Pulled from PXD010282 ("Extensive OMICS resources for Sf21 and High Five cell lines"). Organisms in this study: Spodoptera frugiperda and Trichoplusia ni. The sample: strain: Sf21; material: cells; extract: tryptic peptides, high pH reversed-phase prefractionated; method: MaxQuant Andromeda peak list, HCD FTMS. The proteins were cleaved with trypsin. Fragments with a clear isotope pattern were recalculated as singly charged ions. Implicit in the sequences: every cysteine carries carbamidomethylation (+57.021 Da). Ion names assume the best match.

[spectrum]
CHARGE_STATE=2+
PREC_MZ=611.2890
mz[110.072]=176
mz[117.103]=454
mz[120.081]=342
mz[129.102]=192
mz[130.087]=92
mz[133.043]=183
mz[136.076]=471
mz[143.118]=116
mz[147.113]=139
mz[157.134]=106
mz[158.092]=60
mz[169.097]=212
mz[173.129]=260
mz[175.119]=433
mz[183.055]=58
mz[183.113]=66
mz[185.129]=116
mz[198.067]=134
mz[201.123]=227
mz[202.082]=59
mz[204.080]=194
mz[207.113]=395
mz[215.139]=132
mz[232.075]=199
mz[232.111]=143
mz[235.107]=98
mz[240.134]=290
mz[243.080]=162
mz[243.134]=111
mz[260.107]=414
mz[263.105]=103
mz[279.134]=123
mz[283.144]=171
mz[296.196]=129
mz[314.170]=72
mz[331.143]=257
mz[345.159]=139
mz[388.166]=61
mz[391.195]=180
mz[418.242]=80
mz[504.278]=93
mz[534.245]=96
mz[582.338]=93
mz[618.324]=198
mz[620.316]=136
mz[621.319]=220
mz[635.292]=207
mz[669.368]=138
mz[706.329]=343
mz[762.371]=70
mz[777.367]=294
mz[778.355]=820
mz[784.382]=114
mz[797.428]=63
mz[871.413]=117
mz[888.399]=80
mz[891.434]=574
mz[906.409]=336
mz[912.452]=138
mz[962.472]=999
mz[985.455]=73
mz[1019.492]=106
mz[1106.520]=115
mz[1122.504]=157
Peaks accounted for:
| m/z | ion |
|---|---|
| 175.119 | y1 |
| 391.195 | y3 |
| 504.278 | y4 |
| 618.324 | y5 |
| 778.355 | y6 |
| 891.434 | y7 |
| 962.472 | y8 |
| 1122.504 | y9 |
| 260.107 | b2 |
| 331.143 | b3 |
| 158.092 | y1-NH3 |
| 232.111 | a2 |
| 345.159 | int. CAL |
| 388.166 | int. LCN |
| 133.043 | Imm-C(cam) |
Sequence: VCALCNLSER (confident)
Molecular formula: C48H84N16O17S2
Monoisotopic mass: 1220.5642 Da
Matched intensity: 36%
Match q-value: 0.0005
Neutral mass: 1220.563 Da
Residues the ladder does not order: S8-E9